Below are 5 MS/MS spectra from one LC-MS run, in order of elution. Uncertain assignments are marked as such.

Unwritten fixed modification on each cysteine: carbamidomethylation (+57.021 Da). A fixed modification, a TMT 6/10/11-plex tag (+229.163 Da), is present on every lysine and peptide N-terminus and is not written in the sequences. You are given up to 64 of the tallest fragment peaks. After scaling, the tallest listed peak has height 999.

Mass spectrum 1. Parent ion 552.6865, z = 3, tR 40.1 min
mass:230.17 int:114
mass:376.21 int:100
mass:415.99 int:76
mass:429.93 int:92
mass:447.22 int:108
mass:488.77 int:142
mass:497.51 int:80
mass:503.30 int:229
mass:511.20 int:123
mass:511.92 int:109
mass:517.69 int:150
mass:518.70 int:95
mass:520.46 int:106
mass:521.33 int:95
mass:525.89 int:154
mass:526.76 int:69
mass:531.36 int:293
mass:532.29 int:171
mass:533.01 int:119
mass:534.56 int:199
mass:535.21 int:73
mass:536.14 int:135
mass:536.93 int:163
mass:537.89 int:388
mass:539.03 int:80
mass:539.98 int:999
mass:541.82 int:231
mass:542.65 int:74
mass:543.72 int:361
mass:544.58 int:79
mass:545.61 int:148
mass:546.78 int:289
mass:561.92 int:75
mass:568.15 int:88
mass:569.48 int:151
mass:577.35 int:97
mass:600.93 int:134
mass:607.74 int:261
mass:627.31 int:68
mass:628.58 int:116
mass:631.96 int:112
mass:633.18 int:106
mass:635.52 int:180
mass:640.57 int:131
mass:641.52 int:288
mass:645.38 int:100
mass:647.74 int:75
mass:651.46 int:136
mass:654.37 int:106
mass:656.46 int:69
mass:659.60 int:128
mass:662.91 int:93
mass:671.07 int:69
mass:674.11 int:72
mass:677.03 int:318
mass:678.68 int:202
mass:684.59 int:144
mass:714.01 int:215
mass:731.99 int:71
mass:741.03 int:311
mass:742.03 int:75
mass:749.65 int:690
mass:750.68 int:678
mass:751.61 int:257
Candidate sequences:
#1 AVTKYTSAK, 0.80
Annotation: precursor-H2O 3+ at 546.78, y8 2+ at 678.68, y4 at 635.52, y2 at 447.22, y1 at 376.21, b4 2+ at 429.93, b6 2+ at 561.92

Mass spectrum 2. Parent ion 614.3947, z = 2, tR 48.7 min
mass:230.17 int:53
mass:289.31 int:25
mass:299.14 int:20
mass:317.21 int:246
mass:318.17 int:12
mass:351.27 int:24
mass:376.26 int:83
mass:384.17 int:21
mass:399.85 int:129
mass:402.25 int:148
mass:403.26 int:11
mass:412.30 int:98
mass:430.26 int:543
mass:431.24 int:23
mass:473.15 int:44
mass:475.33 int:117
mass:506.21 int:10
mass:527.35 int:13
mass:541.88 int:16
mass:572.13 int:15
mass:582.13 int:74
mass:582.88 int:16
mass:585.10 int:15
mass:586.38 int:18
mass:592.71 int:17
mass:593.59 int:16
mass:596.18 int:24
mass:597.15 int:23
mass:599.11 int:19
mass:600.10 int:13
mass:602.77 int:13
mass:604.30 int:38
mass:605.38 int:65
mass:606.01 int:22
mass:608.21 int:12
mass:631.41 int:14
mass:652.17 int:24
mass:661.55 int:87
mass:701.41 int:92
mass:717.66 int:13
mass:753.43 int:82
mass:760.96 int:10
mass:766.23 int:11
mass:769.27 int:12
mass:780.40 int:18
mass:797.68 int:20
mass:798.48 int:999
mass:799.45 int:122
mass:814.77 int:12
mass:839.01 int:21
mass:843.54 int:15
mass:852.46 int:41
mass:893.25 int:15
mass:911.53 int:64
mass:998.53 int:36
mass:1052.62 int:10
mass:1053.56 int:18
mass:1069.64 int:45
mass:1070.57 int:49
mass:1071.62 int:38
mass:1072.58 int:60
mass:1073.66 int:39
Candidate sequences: no peptide assigned

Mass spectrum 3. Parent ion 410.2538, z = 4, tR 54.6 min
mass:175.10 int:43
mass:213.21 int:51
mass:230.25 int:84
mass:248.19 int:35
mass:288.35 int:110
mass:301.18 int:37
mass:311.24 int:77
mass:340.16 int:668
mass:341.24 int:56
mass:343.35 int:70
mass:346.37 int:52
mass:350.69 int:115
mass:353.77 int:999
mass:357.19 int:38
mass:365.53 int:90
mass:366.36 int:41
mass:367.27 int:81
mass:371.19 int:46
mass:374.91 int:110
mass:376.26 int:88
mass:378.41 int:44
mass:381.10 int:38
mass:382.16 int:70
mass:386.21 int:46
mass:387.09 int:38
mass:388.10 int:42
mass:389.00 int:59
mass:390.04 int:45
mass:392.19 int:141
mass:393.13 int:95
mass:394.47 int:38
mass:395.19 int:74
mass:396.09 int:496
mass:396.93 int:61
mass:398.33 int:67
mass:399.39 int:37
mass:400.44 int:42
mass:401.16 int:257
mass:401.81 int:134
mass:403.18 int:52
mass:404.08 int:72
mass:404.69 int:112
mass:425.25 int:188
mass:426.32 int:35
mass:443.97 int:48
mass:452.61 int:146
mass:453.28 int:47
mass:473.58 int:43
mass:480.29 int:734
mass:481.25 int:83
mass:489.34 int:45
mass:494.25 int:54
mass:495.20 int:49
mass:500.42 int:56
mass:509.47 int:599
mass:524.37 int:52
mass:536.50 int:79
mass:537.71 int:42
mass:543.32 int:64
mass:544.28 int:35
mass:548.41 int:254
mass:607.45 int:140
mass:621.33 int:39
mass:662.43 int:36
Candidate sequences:
#1 RFQGVSLPVHLR, 0.60
Annotation: b7 2+ at 509.47, y3 at 425.25, b6 2+ or y8-NH3 2+ at 452.61, b9 2+ at 607.45, y2 at 288.35, y4 at 524.37, b1 at 386.21, y1 at 175.10, y5 at 621.33, y3 13C at 426.32

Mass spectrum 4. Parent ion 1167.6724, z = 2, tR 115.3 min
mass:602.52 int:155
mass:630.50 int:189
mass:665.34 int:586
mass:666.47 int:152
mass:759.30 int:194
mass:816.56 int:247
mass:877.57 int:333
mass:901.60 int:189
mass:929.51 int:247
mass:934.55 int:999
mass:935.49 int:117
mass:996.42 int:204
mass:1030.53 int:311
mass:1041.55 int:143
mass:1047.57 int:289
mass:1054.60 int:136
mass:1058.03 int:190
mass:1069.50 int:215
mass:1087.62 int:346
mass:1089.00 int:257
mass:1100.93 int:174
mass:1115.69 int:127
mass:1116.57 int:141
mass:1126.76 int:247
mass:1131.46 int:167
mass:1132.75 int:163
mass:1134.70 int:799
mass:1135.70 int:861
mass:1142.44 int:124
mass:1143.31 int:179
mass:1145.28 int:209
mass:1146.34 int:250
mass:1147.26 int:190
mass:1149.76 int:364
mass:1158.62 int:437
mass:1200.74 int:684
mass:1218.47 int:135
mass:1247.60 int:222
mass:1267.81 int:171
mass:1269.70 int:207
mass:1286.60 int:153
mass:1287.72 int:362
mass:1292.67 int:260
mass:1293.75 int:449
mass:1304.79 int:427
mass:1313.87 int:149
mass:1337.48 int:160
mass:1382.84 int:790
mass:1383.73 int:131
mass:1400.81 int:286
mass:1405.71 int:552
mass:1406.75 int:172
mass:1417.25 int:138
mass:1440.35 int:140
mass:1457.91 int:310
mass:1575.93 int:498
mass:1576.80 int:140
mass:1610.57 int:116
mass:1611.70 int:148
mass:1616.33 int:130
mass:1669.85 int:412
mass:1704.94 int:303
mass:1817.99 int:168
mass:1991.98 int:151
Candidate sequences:
#1 SSYYKSLLSAEEAAK, 0.45
Annotation: y7 at 934.55, b8-H2O at 1382.84, precursor-H2O 2+ at 1158.62, b11-H2O at 1669.85, b7 at 1287.72, b5 at 1087.62, y8-NH3 at 1030.53, y8 at 1047.57, b8 at 1400.81, y10 at 1247.60, b7-H2O at 1269.70, b8-H2O 13C at 1383.73, y7 13C at 935.49

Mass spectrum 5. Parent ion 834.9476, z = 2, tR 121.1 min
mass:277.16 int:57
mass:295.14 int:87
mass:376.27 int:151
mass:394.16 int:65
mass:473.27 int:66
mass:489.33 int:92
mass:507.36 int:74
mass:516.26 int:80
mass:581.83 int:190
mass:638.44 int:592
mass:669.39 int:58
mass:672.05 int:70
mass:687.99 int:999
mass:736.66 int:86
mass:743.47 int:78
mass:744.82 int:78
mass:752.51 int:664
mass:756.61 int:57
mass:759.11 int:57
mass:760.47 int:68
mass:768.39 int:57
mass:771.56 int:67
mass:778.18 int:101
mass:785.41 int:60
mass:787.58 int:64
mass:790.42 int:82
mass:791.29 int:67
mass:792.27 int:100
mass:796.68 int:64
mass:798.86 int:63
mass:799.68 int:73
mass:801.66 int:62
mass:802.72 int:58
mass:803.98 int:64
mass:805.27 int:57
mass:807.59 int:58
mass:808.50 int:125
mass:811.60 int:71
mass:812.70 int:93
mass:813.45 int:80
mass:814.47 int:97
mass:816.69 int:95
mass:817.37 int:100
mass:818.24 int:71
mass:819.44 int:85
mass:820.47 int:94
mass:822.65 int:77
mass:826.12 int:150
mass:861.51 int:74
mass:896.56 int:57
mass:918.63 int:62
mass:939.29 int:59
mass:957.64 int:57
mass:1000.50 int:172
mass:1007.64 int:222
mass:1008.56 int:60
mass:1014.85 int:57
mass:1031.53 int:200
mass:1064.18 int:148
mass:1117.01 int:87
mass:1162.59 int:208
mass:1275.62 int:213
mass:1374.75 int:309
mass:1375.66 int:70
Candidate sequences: no confident match

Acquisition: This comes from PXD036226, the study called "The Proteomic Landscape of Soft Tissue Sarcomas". Taxon: Homo sapiens. Proteomic profiling of formalin-fixed paraffin-embedded tumour specimens from 321 soft tissue sarcoma patients across 11 histological subtypes, to find molecular subgroups and prognostic signatures. Samples were multiplexed with TMT 11-plex alongside a pooled reference channel and fractionated, so each run holds a mix of patients. Sample details: material: formalin-fixed paraffin-embedded tumour tissue; clinical group: soft tissue sarcoma; mixed: 10 sarcoma patient samples plus pooled reference; fraction: high-pH fraction 04. Enzymatic digestion was performed using trypsin. Fragmentation: CID; instrument: Orbitrap Fusion Lumos. Fragments were measured at unit resolution, so match them within 0.5 m/z.